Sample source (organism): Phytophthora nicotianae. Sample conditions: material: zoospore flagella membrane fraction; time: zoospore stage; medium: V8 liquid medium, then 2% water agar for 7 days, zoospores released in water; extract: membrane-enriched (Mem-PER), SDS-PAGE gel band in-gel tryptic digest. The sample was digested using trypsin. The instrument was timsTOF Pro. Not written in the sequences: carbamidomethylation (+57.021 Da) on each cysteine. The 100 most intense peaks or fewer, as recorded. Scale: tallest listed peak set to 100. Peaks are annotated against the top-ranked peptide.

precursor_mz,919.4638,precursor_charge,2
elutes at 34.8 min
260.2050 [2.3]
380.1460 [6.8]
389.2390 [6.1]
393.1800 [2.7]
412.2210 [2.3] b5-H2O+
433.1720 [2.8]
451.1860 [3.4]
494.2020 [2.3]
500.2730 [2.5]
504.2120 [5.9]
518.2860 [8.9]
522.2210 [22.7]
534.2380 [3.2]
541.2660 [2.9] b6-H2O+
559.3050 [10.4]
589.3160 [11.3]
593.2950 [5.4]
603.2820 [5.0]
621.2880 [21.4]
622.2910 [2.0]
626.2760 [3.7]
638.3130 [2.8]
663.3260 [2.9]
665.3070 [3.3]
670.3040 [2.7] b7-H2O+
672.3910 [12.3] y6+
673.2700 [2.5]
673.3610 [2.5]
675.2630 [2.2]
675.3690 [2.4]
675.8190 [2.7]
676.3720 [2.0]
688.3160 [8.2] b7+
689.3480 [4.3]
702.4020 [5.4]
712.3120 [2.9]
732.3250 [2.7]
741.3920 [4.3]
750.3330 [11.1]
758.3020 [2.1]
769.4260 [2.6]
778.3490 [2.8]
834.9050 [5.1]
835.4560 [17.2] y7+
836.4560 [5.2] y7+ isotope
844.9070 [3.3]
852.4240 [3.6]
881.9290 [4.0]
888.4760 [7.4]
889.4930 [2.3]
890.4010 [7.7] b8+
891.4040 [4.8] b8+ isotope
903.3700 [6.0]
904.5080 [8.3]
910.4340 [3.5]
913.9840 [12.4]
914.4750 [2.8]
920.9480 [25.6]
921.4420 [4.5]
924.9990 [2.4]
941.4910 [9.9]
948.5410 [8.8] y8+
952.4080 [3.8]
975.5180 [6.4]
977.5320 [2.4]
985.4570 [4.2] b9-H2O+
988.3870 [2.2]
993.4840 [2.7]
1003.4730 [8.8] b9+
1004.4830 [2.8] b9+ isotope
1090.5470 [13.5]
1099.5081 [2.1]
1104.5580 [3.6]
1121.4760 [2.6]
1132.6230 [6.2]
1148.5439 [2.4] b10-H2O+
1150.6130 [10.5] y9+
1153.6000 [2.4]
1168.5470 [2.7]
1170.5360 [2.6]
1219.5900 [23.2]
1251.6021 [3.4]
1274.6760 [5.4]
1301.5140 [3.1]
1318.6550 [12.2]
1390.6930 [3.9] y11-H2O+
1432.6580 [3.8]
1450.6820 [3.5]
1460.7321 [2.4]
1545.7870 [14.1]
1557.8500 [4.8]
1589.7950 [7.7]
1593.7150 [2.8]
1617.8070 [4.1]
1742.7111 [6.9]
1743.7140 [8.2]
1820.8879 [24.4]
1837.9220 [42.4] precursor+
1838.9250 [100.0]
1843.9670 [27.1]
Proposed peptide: GLGTTEEW[+15.9949]IYPVVMAR
Confidence: 40%